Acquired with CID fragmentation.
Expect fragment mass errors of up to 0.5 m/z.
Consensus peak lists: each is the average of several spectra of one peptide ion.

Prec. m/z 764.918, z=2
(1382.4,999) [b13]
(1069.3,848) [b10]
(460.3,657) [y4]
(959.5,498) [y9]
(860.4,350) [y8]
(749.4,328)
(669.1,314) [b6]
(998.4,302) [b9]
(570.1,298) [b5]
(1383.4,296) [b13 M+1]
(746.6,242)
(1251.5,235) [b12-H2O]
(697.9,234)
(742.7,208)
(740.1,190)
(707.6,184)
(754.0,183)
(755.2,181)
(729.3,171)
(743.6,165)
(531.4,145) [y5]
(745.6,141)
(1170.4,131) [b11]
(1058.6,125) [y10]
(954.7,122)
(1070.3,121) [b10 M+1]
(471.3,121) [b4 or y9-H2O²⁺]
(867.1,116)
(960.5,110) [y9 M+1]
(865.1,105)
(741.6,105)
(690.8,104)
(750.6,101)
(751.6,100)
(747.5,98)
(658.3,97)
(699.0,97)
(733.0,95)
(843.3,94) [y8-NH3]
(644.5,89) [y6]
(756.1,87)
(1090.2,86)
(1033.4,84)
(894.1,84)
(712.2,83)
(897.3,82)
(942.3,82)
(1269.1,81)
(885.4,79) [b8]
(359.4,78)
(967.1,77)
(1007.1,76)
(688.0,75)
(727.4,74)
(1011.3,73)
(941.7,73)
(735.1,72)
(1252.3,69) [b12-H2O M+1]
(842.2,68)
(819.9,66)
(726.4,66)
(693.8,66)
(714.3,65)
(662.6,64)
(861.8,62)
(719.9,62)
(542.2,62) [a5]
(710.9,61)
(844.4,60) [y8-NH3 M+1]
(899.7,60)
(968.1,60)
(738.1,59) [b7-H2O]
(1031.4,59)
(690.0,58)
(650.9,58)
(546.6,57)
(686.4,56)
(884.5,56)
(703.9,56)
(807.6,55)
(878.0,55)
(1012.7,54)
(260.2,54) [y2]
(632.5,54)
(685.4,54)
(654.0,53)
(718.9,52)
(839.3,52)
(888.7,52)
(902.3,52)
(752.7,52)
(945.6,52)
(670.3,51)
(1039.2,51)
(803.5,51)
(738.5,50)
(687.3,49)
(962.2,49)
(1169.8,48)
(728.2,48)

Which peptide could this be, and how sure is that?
{"C[Pyro-carbamidomethyl]VDLVVSELATVIK": "almost certain, 99%"}

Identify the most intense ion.
m/z 1382.4 is labelled b13, which refers to the first 13 residues (CVDLVVSELATVI), charge 1+.